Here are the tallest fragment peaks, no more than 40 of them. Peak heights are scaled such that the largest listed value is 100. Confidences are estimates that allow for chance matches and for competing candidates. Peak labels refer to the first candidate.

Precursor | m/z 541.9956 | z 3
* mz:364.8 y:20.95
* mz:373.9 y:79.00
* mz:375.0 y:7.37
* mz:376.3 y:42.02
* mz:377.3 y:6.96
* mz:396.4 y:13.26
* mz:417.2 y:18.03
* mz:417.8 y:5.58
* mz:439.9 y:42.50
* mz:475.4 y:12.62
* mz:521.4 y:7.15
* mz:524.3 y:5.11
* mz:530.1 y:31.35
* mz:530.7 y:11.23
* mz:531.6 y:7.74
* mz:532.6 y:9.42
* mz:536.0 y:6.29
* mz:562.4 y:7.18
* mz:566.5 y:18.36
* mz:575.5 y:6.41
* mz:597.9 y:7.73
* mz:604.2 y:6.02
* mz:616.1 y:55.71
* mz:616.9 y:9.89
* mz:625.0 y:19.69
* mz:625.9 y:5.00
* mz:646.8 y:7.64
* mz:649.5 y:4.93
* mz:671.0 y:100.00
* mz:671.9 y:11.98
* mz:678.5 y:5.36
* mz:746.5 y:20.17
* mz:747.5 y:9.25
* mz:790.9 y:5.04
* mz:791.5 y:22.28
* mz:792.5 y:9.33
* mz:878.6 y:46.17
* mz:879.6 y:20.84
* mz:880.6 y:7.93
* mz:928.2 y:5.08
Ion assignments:
* 364.8 = y5-H2O²⁺
* 373.9 = y5²⁺
* 376.3 = y1
* 377.3 = y1+i
* 396.4 = b5²⁺
* 417.2 = y6²⁺
* 439.9 = b6²⁺
* 475.4 = y2
* 562.4 = y3
* 566.5 = b9-H2O²⁺
* 575.5 = b9²⁺
* 604.2 = y9²⁺
* 616.1 = b10-H2O²⁺
* 625.0 = b10²⁺
* 649.5 = y4
* 678.5 = b4
* 746.5 = y5
* 747.5 = y5+i
* 791.5 = b5
* 792.5 = b5+i
* 878.6 = b6
* 879.6 = b6+i
Leading candidate: [+229.1629]-STIFISPSSVK[+229.1629]
ID confidence: 99%
PTMs: a TMT 6/10/11-plex tag on the N-terminus and a TMT 6/10/11-plex tag on K11 | Chemical formula: C69[13C]8H128N14[15N]2O21 | Calculated mass: 1622.9649 Da | Error: +0.0 ppm | Bond coverage: 8 of 10 | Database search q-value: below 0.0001 | From protein: Protein ITPRID2 (ITPRID2, P28290) | Residues: 798-808 | Organism: Homo sapiens | Neutral mass: 1622.965 Da | Residues whose order the peaks leave open: S1-T2, I3-F4

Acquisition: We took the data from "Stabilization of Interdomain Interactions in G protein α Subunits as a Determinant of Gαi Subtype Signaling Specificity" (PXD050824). Sample origin: Homo sapiens. Cleavage enzyme: trypsin. Setup: Orbitrap Fusion, CID. Fragment masses are of low resolution, good to about 0.5 m/z.